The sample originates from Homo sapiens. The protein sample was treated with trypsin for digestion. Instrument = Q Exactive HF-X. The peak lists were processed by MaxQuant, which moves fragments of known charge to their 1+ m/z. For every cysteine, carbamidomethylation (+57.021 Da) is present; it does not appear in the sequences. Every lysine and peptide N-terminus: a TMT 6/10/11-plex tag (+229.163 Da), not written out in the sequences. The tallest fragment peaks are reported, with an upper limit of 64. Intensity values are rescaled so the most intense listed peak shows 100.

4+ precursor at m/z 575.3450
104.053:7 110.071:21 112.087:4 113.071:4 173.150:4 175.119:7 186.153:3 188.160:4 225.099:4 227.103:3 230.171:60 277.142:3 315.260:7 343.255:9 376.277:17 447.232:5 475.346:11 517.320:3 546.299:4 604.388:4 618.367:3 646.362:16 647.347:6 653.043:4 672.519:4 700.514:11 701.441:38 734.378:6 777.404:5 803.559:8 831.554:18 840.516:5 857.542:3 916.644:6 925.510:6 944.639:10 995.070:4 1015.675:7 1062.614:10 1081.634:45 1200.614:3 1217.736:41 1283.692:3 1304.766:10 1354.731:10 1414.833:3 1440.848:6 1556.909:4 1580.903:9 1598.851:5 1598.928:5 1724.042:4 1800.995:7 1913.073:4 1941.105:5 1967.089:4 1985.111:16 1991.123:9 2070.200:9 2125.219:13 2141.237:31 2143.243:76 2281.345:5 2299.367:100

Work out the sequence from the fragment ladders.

The precursor's neutral mass is 2297.351 Da, given m/z 575.3450 and charge 4+.

y ions in order from the C-terminus, measured from water plus a proton (19.018):
y1 376.277: +357.259 = K(+229.16)
y2 475.346: +99.069 = V
y3 604.388: +129.042 = E
y4 701.441: +97.053 = P
y5 857.542: +156.101 = R
y7 1081.634: +224.092 = perhaps H + S (order unknown)
y9 1283.692: +202.058 = perhaps A + M, or D + S (order unknown)
y10 1354.731: +71.039 = A
y12 1598.851: +244.120 = perhaps F + P, or L/I + M (order unknown)
Taking the last y ion from MH+ leaves 699.51 = perhaps K(+229.16) + L/I, after taking off the terminal +229.16 (order unknown)

With a proton (1.007) as the starting point, the b ladder from the N-terminus reads:
b1 343.255: +342.248 = L/I with the terminal +229.16
b2 700.514: +357.259 = K(+229.16)
b3 831.554: +131.040 = M
b4 944.639: +113.085 = L/I
b5 1015.675: +71.036 = A
b7 1217.736: +202.061 = perhaps A + M, or D + S (order unknown)
b8 1304.766: +87.030 = S

Between the cleavages of b 1304.766 and y 857.542, by the precursor mass: 137.06 = H

So far the sequence reads LKMLA(202.061 Da)SHRPEVK, with masses in place of the unread parts. I and L are not distinguished.

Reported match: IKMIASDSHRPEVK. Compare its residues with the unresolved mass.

SD weighs 202.059, for the gap of 202.061.
Its calculated mass is 2297.350 Da, and the precursor gives 2297.351.

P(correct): 0.99
Labelled peaks: 104.05 [M immonium] | 110.07 [H immonium] | 112.09 [R-NH3 immonium] | 230.17 [cleaved tag] | 315.26 [a1] | 343.26 [b1] | 376.28 [y1] | 475.35 [y2] | 604.39 [y3] | 672.52 [a2] | 700.51 [b2] | 701.44 [y4] | 803.56 [a3] | 831.55 [b3] | 840.52 [y5-NH3] | 857.54 [y5] | 916.64 [a4] | 944.64 [b4] | 1015.68 [b5] | 1081.63 [y7] | 1217.74 [b7] | 1283.69 [y9] | 1304.77 [b8] | 1354.73 [y10] | 1580.90 [b10-NH3] | 1598.85 [y12]